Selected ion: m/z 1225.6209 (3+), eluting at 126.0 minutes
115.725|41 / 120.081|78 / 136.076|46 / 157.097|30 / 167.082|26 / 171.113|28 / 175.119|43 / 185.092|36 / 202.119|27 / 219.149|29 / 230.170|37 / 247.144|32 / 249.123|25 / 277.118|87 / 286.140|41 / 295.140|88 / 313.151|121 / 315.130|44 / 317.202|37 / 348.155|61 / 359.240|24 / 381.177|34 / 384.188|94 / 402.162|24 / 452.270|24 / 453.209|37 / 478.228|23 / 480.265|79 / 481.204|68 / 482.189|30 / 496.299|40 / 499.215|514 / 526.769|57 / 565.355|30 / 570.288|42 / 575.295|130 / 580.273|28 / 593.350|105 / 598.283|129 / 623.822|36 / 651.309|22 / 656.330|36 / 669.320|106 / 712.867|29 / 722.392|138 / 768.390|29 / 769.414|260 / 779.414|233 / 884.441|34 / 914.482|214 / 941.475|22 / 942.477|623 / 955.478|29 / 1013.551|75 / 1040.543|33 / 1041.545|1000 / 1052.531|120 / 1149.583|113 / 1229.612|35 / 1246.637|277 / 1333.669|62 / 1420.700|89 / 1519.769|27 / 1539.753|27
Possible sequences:
* (tmt)-SYIEGYVPSQADVAVFEAVSSPPPADLC(cam)HALR	99%
Modified residues: a TMT 6/10/11-plex tag on the N-terminus and carbamidomethylation on C28 | Mass error: +3.2 ppm | Backbone bonds with an ion: 21 of 31 | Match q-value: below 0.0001 | From protein: Elongation factor 1-beta (EEF1B2, P24534) | Taxon: Homo sapiens | Observed mass: 3673.841 Da | Order not shown by the fragments: P8-D12, V13-A18, A30-L31
Labelled peaks: 120.081: imm(F); 136.076: imm(Y); 157.097: int(PS-CO); 167.082: int(PS-H2O); 171.113: int(VA); 175.119: y1; 185.092: int(PS); 219.149: int(VF-CO); 230.170: intact tag; 247.144: int(VF); 249.123: int(FE-CO); 277.118: int(FE); 286.140: int(ADV); 295.140: int(PSQ-H2O); 313.151: int(PSQ); 315.130: int(QAD); 317.202: b1; 348.155: int(FEA); 359.240: y3; 381.177: int(PPAD); 384.188: int(PSQA); 402.162: int(SQAD); 452.270: a2; 478.228: int(PPPAD); 480.265: b2; 496.299: y4; 499.215: int(PSQAD); 526.769: y9++; 565.355: a3; 575.295: y10++; 593.350: b3; 598.283: int(PSQADV); 623.822: y11++; 656.330: y5; 722.392: b4; 769.414: y6; 779.414: b5; 884.441: y7; 914.482: a6; 942.477: b6; 955.478: y8; 1013.551: a7; 1041.545: b7; 1052.531: y9; 1149.583: y10; 1229.612: y11-NH3; 1246.637: y11; 1333.669: y12; 1420.700: y13; 1519.769: y14; 1539.753: b12

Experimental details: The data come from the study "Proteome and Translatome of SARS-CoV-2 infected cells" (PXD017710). Source species: Homo sapiens. The sample: run type: fraction series; material: cells; fraction: 4. Peptides were generated by digestion with trypsin. These are HCD spectra acquired on Q Exactive HF.